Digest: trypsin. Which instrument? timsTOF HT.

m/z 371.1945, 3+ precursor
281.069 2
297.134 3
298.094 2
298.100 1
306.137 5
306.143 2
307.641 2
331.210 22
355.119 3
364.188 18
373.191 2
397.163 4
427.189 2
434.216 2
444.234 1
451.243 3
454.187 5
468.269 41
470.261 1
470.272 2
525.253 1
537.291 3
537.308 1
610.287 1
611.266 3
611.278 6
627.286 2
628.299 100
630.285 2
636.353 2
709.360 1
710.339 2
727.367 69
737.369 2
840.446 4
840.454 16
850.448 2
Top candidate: DGVIVC[Carbamidomethyl]HGVR, very strong, 99%
Modifications: carbamidomethylation on C6; Bond coverage: 6 of 9; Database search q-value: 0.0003; Source protein: Cyanophage baseplate Pam3 plug gp18 domain-containing protein (A0A6M4B9Y7); Residues: 41-50; Observed mass: 1110.562 Da
Annotated peaks: 331.210: y3; 468.269: y4; 628.299: y5; 727.367: y6; 364.188: y6++; 840.454: y7; 470.261: y8++; 451.243: y4-NH3; 306.137: y5-NH3++; 710.339: y6-NH3; 298.100: internal C[Carbamidomethyl]H; 355.119: internal C[Carbamidomethyl]HG; 373.191: internal IVC[Carbamidomethyl]; 397.163: internal VC[Carbamidomethyl]H; 454.187: internal VC[Carbamidomethyl]HG